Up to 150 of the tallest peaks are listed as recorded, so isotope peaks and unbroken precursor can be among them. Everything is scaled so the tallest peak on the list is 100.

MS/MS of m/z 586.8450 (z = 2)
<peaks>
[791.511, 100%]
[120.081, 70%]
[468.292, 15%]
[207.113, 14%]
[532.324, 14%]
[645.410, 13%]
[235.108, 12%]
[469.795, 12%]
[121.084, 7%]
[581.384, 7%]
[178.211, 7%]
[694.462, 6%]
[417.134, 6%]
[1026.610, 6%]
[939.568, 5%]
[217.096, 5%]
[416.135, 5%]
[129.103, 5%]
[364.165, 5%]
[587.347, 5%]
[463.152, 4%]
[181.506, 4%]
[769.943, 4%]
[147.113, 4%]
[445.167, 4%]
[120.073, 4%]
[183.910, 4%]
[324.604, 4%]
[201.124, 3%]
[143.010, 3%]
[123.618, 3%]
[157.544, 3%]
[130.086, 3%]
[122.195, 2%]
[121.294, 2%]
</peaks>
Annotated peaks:
- y7, 791.51
- F immonium, 120.08
- y4, 468.29
- a2, 207.11
- int PIIHA, 532.32
- int PIIHAI, 645.41
- b2, 235.11
- y8(2+), 469.80
- F immonium 13C, 121.08
- y5, 581.38
- y6, 694.46
- b2-H2O, 217.10
- y1-H2O, 129.10
- b3-H2O, 364.17
- y1, 147.11
- y1-NH3, 130.09
Peptide matches:
* FSFPIIHAIK (very high)
Modifications: none | Chemical formula: C59H89N13O12 | Share of listed intensity explained: 79% | Backbone bonds with an ion: 6 of 9 | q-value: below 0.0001 | Taxon: Trichoplusia ni | Observed mass: 1171.675 Da | Order not shown by the fragments: F1-S2, H7-I9

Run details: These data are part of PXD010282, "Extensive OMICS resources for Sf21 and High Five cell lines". Species listed for the study: Spodoptera frugiperda and Trichoplusia ni. The digestion used trypsin. Peaks come from MaxQuant's processed lists, in which most multiply charged fragments are given as 1+.